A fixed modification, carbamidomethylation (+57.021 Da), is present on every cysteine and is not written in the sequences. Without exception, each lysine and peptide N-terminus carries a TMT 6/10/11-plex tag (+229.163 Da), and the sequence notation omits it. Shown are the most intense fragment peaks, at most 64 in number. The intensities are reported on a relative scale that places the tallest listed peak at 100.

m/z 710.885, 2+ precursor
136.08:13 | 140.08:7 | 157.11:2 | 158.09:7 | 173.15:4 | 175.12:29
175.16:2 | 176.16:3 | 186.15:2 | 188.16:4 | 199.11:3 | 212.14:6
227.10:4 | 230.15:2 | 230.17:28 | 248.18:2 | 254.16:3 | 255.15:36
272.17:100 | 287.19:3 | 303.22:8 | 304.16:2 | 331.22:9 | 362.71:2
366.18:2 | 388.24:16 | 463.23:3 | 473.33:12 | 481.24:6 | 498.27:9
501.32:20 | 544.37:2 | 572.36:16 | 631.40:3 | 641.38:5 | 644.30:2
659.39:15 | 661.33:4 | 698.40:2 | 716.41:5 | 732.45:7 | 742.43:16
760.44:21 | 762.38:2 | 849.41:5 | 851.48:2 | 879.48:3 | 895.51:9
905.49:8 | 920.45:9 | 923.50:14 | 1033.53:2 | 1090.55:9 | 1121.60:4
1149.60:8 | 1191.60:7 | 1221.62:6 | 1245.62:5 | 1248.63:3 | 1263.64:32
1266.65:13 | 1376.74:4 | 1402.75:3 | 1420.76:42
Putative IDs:
1) TGIASTYPEPR 99%
Calculated monoisotopic mass: 1419.7561 Da; Stretches of unproven order: P8-E9
Peak labels: 136.08 immonium Y, 157.11 y1-H2O, 158.09 y1-NH3, 175.12 y1, 199.11 internal-PE-CO, 227.10 internal-PE, 230.17 whole tag, 254.16 y2-H2O, 255.15 y2-NH3, 272.17 y2, 303.22 a1, 331.22 b1, 388.24 b2, 473.33 a3, 481.24 y4-NH3, 498.27 y4, 501.32 b3, 544.37 a4, 572.36 b4, 631.40 a5, 641.38 b5-H2O, 644.30 y5-NH3, 659.39 b5, 661.33 y5, 732.45 a6, 742.43 b6-H2O, 760.44 b6, 762.38 y6, 849.41 y7, 895.51 a7, 905.49 b7-H2O, 920.45 y8, 923.50 b7, 1033.53 y9, 1090.55 y10, 1121.60 a9, 1149.60 b9, 1420.76 precursor

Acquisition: Sample details: organism: Eulimnogammarus cyaneus; material: whole body; mixed conditions: heat shock (24.6 °C, 24 h), control 6 °C before and after exposition, pooled reference. Proteins were digested with trypsin. Which instrument? Q Exactive. Peaks come from MaxQuant's processed lists, in which most multiply charged fragments are given as 1+.